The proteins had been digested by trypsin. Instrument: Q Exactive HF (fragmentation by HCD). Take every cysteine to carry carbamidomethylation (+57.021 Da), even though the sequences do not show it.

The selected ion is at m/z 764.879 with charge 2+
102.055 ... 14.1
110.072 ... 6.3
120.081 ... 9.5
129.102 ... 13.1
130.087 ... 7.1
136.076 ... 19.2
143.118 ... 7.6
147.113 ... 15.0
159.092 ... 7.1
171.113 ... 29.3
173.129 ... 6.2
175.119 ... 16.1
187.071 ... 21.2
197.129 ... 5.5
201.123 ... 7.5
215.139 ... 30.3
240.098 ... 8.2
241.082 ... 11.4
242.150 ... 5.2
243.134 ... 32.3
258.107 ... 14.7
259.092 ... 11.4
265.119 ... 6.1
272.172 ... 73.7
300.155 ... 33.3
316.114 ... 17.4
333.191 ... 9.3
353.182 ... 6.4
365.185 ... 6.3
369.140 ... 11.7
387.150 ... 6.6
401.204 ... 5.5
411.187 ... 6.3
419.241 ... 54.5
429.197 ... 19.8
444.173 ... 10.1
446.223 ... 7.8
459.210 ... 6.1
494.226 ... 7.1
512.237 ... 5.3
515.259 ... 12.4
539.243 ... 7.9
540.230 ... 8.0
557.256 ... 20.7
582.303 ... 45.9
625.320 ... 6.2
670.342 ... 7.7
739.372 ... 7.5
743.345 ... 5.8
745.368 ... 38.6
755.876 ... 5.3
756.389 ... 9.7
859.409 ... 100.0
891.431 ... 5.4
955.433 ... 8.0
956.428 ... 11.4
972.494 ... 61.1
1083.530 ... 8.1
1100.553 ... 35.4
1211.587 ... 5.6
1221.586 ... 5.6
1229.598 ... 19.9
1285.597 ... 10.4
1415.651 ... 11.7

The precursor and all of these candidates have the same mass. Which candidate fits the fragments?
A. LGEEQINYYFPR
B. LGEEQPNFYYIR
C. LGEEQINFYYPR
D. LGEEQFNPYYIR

The answer is A, LGEEQINYYFPR.

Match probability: 99%
What each peak is: Imm-E at 102.055, Imm-F at 120.081, Imm-Y at 136.076, a2 at 143.118, b2 at 171.113, y1 at 175.119, int GE at 187.071, int EQ-H2O at 240.098, int EE-H2O at 241.082, int QI at 242.150, int EQ at 258.107, int EE at 259.092, y2 at 272.172, b3 at 300.155, int GEE at 316.114, int EEQ-H2O at 369.140, int EEQ at 387.150, a4 at 401.204, b4-H2O at 411.187, y3 at 419.241, b4 at 429.197, int GEEQ at 444.173, b5-H2O at 539.243, b5-NH3 at 540.230, b5 at 557.256, y4 at 582.303, b6 at 670.342, y5 at 745.368, prec-H2O(2+) at 755.876, y6 at 859.409, y7 at 972.494, y8-NH3 at 1083.530, y8 at 1100.553, y9-H2O at 1211.587, y9 at 1229.598, y11 at 1415.651